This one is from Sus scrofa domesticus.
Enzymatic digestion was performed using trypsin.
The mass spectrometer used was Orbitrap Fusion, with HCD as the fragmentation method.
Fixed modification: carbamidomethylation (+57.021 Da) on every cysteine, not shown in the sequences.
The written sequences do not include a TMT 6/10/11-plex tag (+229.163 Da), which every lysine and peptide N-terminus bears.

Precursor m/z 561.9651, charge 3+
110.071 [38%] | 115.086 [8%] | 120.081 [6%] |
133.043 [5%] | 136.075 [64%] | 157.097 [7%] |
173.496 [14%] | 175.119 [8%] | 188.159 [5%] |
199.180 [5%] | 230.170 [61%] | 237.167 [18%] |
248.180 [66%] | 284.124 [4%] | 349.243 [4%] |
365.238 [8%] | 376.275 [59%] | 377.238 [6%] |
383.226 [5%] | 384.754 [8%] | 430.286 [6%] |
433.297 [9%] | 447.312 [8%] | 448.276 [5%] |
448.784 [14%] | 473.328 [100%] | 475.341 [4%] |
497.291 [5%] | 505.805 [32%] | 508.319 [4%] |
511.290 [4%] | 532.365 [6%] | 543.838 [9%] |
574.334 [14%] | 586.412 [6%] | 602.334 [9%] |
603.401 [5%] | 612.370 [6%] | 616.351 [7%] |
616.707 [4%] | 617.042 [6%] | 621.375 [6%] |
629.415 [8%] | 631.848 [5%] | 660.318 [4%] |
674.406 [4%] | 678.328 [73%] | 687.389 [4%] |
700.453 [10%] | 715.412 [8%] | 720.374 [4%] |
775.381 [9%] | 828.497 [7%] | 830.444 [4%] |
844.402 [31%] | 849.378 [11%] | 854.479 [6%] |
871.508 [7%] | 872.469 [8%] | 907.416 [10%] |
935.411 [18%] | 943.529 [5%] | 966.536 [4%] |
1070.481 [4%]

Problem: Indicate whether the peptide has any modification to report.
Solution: None to report.

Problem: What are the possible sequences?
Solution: FADDPCYLPK [confident, 99%]

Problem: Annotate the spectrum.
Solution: 473.328 y2, 678.328 b4, 136.075 imm Y, 230.170 intact tag, 376.275 y1, 935.411 b6, 237.167 y2++, 907.416 a6, 775.381 b5, 586.412 y3, 120.081 imm F, 377.238 b1, 133.043 imm C(cam), 448.276 b2, 660.318 b4-H2O, 349.243 a1

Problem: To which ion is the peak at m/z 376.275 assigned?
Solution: m/z: 376.275 | Ion: y1 | Description: the last residue (K), charge 1+

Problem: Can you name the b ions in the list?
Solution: b1, b2, b4, b5 and b6.